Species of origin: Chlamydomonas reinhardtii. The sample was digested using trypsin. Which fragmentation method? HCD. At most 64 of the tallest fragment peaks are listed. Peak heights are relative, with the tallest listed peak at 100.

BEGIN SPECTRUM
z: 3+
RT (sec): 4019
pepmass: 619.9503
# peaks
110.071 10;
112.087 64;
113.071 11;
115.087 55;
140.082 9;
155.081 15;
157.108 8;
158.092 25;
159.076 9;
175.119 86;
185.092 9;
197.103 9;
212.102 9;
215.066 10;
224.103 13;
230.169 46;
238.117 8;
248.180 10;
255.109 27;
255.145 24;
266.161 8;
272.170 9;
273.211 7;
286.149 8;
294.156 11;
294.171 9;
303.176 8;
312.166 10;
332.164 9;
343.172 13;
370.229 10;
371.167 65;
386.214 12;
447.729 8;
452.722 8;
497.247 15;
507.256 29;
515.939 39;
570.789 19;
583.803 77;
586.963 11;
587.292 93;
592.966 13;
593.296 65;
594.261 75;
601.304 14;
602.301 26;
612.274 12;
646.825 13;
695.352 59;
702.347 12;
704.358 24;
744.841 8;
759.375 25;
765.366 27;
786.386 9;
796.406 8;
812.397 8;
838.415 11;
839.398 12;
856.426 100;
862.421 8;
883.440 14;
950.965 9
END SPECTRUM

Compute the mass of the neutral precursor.
The value is 1856.829 Da, the product of (m/z − 1.00728) and 3.

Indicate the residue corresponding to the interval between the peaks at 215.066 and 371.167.
The spacing comes out at 156.101. That corresponds to arginine (R), residue mass 156.101.

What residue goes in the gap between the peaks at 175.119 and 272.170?
For a gap of 97.051, the match is proline (P), with residue mass 97.053.

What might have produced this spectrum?
(ac)-GDRPGS(ph)PGRPGTSQGGPR (prob. 0.99)

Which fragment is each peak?
112.087  immonium R-NH3
155.081  internal PG
157.108  y1-H2O
158.092  y1-NH3
159.076  internal GT
175.119  y1
212.102  internal GGP
215.066  b2
255.145  y2-NH3
272.170  y2
312.166  y3-NH3
343.172  a3
371.167  b3
386.214  y4
452.722  b9-H3PO4^2
497.247  y5-NH3
583.803  y12^2
587.292  precursor-H3PO4^3
594.261  b6-H3PO4
601.304  y6
646.825  y14-H3PO4^2
695.352  y15-H3PO4^2
702.347  y7
744.841  b16-H3PO4^2
759.375  y8
838.415  y9-H2O
839.398  y9-NH3
856.426  y9

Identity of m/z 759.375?
m/z 759.375 represents y8, namely the last 8 residues (GTSQGGPR), charge 1+.

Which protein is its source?
Calpain catalytic domain-containing protein (CHLRE_10g448850v5, A0A2K3DB06), residues 2 to 19.

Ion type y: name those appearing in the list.
y1, y2, y4, y6, y7, y8, y9 and y12.